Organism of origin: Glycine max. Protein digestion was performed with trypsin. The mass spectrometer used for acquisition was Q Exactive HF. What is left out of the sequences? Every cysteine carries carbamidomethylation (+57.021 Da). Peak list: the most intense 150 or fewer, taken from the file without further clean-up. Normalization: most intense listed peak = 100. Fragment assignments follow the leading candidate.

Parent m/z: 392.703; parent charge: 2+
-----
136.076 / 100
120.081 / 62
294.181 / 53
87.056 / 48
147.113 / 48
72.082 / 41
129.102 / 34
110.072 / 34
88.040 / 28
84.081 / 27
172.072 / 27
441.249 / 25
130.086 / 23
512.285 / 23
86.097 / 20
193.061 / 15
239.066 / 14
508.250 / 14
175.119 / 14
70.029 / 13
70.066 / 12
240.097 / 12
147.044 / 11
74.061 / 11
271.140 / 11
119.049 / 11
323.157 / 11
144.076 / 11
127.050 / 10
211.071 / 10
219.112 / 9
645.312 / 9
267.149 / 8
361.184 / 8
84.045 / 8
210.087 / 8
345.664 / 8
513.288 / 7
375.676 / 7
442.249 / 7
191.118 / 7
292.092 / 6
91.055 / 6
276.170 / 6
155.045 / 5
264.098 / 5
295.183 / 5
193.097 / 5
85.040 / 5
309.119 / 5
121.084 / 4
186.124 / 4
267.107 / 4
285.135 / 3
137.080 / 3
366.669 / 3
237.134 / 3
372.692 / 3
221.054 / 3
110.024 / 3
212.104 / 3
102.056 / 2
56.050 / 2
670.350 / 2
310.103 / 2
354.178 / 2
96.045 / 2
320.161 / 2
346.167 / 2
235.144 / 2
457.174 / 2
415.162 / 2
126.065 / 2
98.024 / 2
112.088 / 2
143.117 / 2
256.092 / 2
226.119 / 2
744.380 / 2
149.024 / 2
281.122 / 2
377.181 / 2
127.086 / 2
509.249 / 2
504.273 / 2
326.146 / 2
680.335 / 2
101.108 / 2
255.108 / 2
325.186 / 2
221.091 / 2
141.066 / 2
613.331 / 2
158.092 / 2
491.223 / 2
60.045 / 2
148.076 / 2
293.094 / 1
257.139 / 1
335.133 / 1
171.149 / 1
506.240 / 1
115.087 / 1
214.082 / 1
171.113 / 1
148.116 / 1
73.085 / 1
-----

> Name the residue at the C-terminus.
Lysine, K.

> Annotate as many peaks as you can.
147.11 y1, 294.18 y2, 441.25 y3, 512.29 y4, 613.33 y5, 670.35 y6, 172.07 b2, 491.22 b5, 129.10 y1-H2O, 130.09 y1-NH3, 276.17 y2-H2O, 155.05 b2-NH3, 255.11 b3-H2O, 256.09 b3-NH3, 326.15 b4-H2O, 87.06 a1, 144.08 a2, 320.16 internal-TAF, 377.18 internal-GTAF, 74.06 imm. T, 84.08 imm. K-NH3, 101.11 imm. K, 120.08 imm. F, 121.08 imm. F M+1, 148.12 y1 M+1, 295.18 y2 M+1, 442.25 y3 M+1, 513.29 y4 M+1

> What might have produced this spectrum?
NGTAFFK
Est. probability: 99%
Probable second peptide in the scan: YGNVVHFGER/3 at m/z 393.20, with 175.12 y1, 221.09 b2, 335.13 b3, 361.18 y3, 508.25 y4, 645.31 y5, 744.38 y6